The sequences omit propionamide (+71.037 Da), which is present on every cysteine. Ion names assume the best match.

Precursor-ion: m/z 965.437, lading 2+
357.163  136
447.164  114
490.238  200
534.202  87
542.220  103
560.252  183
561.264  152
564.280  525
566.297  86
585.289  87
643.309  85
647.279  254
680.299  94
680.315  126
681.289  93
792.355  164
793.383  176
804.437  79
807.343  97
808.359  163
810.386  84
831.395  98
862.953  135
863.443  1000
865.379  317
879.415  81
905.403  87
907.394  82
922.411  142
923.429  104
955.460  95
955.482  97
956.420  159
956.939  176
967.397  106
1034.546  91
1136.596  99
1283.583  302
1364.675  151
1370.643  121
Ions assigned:
b3-H2O+ 357.163
int(SCGQ) 447.164
y3+ 490.238
b5+ 560.252
b6+ 647.279
y6+ 793.383
y14++ 865.379
y7-NH3+ 905.403
b8+ 907.394
y7+ 922.411
precursor-H2O++ 956.420
y10+ 1283.583
Candidate: LSCGQSPYTETTTWER
Match confidence: fairly confident, 90%
Mods: only the fixed ones | Molecular formula: C82H124N22O30S | Monoisotopic mass: 1928.8574 Da | Bond coverage: 7 of 15 | Source protein: Isoform 2 of Ras GTPase-activating protein nGAP (RASAL2, Q9UJF2-2) | Species: Homo sapiens | Observed mass: 1928.859 Da

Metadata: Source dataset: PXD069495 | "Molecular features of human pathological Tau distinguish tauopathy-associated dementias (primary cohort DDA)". In terms of species, the sample is from Homo sapiens. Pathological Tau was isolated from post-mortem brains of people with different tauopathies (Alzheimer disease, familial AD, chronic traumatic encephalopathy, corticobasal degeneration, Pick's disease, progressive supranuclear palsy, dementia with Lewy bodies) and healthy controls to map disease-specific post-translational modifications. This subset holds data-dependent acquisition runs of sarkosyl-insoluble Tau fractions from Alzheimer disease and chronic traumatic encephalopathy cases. Sample details: material: cerebral cortex; clinical group: Alzheimer disease; extract: sarkosyl-insoluble fraction. Protein cleavage by trypsin. Tandem mass spectra were obtained on timsTOF Pro.